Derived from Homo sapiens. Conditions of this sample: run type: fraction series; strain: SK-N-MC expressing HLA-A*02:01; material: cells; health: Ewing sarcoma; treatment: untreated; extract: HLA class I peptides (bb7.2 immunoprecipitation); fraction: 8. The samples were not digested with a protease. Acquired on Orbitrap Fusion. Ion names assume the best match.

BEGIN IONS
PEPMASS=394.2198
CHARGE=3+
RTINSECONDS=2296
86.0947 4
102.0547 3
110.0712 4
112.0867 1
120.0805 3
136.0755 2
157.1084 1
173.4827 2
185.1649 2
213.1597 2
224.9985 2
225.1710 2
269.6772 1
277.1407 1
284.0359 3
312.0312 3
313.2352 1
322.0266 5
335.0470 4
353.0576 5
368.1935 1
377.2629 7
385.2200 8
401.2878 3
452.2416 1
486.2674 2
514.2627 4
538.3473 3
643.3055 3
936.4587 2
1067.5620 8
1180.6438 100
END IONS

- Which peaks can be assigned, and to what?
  [(401.2878, "y3 +RLI"), (538.3473, "y4 +H"), (269.6772, "y4(2+)"), (385.2200, "b3 +RLD"), (514.2627, "b4 +E"), (643.3055, "b5 +E"), (936.4587, "b7 +HR"), (368.1935, "b3-NH3"), (486.2674, "a4"), (1180.6438, "precursor"), (86.0947, "imm L/I"), (102.0547, "imm E"), (110.0712, "imm H"), (112.0867, "imm R-NH3")]

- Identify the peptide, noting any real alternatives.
  1) RLDEEHRLI - 0.99

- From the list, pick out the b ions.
  b3, b4, b5 and b7.

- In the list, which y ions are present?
  y3 and y4.

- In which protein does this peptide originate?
  Dystrobrevin alpha (DTNA, Q9Y4J8), residues 429 to 437 (not unique: other genes encoding it, 1).

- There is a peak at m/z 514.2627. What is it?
  The ion b4 accounts for m/z 514.2627: the first 4 residues (RLDE), charge 1+.